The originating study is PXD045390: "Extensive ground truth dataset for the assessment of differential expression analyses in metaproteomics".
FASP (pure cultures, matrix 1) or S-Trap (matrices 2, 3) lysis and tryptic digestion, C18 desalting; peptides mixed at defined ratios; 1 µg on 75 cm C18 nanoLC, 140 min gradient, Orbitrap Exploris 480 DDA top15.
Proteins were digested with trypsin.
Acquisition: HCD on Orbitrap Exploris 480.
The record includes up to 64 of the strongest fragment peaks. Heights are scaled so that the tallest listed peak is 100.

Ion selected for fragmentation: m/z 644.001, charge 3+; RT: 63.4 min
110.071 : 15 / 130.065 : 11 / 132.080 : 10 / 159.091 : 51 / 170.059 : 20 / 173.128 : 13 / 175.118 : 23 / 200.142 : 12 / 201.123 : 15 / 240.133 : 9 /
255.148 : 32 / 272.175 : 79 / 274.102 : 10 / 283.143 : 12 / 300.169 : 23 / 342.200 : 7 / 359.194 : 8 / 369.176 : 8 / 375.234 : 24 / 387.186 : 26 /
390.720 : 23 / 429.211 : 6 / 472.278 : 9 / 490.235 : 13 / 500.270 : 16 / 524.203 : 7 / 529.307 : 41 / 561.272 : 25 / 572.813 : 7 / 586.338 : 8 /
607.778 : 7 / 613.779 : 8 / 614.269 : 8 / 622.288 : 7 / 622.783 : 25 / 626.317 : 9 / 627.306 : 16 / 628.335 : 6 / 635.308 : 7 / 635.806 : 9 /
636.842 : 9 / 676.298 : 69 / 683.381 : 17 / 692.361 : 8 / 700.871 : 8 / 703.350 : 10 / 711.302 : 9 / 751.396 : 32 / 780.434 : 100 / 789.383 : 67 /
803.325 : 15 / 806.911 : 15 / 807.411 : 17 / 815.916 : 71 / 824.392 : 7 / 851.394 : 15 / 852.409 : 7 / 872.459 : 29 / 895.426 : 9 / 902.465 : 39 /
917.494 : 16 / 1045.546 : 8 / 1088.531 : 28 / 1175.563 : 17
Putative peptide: WLETQQVQHPPPAVSGR
Assignment confidence: 99%
Chemical formula: C86H132N26O25 | Calculated mass: 1928.9857 Da | Matched intensity: 44% | Order not fixed by the main ion series: P11-G16
Explained peaks:
  110.071 immonium H
  159.091 immonium W
  175.118 y1+
  272.175 a2+
  300.169 b2+
  390.720 y8++
  429.211 b3+
  572.813 y11++
  628.335 y12-NH3++
  636.842 y12++
  683.381 y7+
  692.361 y13-NH3++
  700.871 y13++
  751.396 y14++
  780.434 y8+
  806.911 y15-H2O++
  807.411 y15-H2O++ M+1
  815.916 y15++
  872.459 y16++
  917.494 y9+
  1045.546 y10+
Probable co-eluting peptide: LSGELLDASNNR (2+), giving b2+ 201.123, b4+ 387.186, y4+ 490.235, b5+ 500.270, y5+ 561.272, y6+ 676.298, y7+ 789.383, y8+ 902.465, y10+ 1088.531, y11+ 1175.563